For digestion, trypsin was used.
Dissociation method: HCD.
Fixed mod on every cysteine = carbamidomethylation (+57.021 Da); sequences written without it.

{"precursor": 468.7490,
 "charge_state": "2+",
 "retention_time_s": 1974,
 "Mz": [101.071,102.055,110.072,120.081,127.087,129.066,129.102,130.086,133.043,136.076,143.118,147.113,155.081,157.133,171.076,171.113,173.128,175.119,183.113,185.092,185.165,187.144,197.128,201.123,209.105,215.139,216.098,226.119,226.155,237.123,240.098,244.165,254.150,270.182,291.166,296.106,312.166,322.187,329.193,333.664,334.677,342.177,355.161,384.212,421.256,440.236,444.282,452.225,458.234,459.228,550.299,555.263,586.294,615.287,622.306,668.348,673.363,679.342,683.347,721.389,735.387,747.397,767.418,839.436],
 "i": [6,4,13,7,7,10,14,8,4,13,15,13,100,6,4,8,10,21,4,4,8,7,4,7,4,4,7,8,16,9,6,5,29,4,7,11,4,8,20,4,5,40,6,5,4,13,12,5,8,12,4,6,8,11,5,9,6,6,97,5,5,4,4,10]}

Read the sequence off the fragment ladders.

With m/z 468.7490 and charge 2+, the precursor has a neutral mass of 935.483 Da.

y series, read from the C-terminus, starting from water plus a proton (19.018):
y1 175.119: +156.101 = R
y3 329.193: +154.074 = possibly G + P (order not shown)
y4 458.234: +129.041 = E
y5 586.294: +128.060 = Q
y6 683.347: +97.053 = P
y? 839.436: +156.089 = possibly R, or G + V (order not shown)
Gap between the last y ion and the whole peptide (MH+): 97.05 = P

In the b series, reading runs from the N-terminus and begins at a proton (1.007):
b2 155.081: +154.074 = possibly G + P (order not shown)
b3 254.150: +99.069 = V

Between the cleavages of b 155.081 and y 839.436, by the precursor mass: 57.02 = G

These steps get as far as PGVPQE[154.074 Da]R, leaving the gaps open.

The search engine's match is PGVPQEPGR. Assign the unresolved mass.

PG weighs 154.074, for the gap of 154.074.
Its calculated mass is 935.482 Da, and the precursor gives 935.483.

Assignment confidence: 99%
Fragment annotation: 175.119 y(1), 329.193 y(3), 458.234 y(4), 586.294 y(5), 683.347 y(6), 342.177 y(6)(2+), 839.436 y(8), 155.081 b(2), 254.150 b(3), 312.166 y(3)-NH3, 333.664 y(6)-NH3(2+), 127.087 a(2), 226.155 a(3), 197.128 int(VP), 226.119 int(PQ), 355.161 int(PQE), 101.071 immonium Q, 102.055 immonium E